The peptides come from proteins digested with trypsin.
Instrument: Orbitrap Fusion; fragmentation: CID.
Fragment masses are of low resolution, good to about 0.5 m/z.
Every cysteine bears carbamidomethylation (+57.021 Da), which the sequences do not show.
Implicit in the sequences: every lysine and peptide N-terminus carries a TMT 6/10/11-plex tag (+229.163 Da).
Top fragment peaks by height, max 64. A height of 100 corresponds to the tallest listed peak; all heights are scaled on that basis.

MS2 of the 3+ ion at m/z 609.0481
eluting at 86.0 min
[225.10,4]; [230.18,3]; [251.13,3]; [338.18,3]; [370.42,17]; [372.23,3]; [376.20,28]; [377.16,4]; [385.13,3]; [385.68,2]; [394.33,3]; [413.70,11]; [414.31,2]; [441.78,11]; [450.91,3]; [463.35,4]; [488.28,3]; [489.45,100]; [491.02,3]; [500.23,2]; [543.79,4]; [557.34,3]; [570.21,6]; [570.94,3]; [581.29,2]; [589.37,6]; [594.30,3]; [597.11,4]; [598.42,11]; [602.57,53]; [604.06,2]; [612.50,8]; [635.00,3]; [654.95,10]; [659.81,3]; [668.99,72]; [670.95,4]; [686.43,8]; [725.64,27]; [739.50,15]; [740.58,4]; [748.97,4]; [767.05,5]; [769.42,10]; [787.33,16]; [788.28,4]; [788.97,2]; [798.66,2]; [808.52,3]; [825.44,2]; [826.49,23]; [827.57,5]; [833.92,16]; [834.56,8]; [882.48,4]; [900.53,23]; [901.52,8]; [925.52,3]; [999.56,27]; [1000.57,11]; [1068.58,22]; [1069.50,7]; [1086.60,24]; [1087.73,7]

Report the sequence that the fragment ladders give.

The uncharged mass of the precursor at m/z 609.0481 (3+) is 1824.122 Da.

y-ion series, C-terminus onward, starting at 19.018 (water plus a proton):
y1 376.20: +357.18 = K(+229.16)
y2 489.45: +113.25 = L/I
y3 602.57: +113.12 = L/I
y4 739.50: +136.93 = H
y5 826.49: +86.99 = S
y6 925.52: +99.03 = V
MH+ - last y ion: 899.61 = residues not identified by this step

The b ions, taken from the N-terminus, build up from a proton (1.007):
b(n) 557.34: +556.33 = residues not identified by this step
b(n) 686.43: +129.09 = E
b(n) 787.33: +100.90 = T
b(n) 900.53: +113.20 = L/I
b(n) 999.56: +99.03 = V
b(n) 1086.60: +87.04 = S

Combined: [gap 556.33]ETLVSHLLK. These steps give only the mass of each gap. Read L as L or I.

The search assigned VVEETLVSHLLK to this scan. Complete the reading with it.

556.33 Da is [+229.1629]-VVE, whose residues add up to 556.342.
The peptide's calculated mass is 1824.113 Da.

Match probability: 99%
Fragment annotation: 376.20 is y_1, 489.45 is y_2, 602.57 is y_3, 739.50 is y_4, 370.42 is y_4(2+), 826.49 is y_5, 413.70 is y_5(2+), 925.52 is y_6, 463.35 is y_6(2+), 635.00 is y_9(2+), 748.97 is y_11(2+), 557.34 is b_3, 686.43 is b_4, 787.33 is b_5, 900.53 is b_6, 450.91 is b_6(2+), 999.56 is b_7, 1086.60 is b_8, 543.79 is b_8(2+), 612.50 is b_9(2+), 668.99 is b_10(2+), 725.64 is b_11(2+), 808.52 is y_5-H2O, 769.42 is b_5-H2O, 882.48 is b_6-H2O, 441.78 is b_6-H2O(2+), 1068.58 is b_8-H2O, 377.16 is y_1+i, 740.58 is y_4+i, 788.28 is b_5+i, 827.57 is y_5+i, 901.52 is b_6+i, 1000.57 is b_7+i, 1069.50 is b_8-H2O+i, 1087.73 is b_8+i